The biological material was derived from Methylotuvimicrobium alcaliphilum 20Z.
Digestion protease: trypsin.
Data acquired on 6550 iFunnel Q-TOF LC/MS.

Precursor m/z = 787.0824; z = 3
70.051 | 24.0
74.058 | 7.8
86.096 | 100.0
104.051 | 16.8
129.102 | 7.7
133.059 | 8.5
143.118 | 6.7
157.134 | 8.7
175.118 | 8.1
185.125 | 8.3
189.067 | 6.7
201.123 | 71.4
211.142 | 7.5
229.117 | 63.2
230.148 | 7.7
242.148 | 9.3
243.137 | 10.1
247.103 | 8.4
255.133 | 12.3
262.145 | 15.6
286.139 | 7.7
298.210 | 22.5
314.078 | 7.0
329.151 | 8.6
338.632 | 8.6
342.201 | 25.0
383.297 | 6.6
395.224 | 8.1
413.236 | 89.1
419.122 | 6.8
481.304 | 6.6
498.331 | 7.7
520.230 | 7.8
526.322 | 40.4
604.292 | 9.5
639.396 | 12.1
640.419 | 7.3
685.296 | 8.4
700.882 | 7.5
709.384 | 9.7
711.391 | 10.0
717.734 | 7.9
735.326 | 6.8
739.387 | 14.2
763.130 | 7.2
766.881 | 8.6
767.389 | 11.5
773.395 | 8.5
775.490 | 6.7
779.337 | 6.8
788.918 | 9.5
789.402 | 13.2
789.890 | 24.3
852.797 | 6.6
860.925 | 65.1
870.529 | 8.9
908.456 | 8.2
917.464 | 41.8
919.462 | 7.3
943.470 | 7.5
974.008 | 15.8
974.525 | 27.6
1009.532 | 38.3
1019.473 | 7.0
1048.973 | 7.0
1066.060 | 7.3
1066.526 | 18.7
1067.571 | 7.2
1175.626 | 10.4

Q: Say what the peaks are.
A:
mz,ion
86.096,L/I immonium
413.236,b4+
201.123,a2+
860.925,y15++
229.117,b2+
917.464,y16++
526.322,b5+
1009.532,y18++
342.201,b3+
298.210,int(IIA)
104.051,M immonium
974.008,y17++
639.396,b6+
767.389,y13++ iso1
1175.626,y10+
709.384,y12++
766.881,y13++
908.456,y16-H2O++
395.224,b4-H2O+
175.118,y1+
498.331,a5+
943.470,b17++
1066.060,y19++
189.067,int(GM)

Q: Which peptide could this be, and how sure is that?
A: DIIAILGMDELSEEDKLIVSR [confident]

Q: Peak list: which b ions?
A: b2, b3, b4, b5, b6 and b17.

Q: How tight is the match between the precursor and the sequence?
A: By calculation the m/z is 787.0857, which means an error of -4.2 ppm.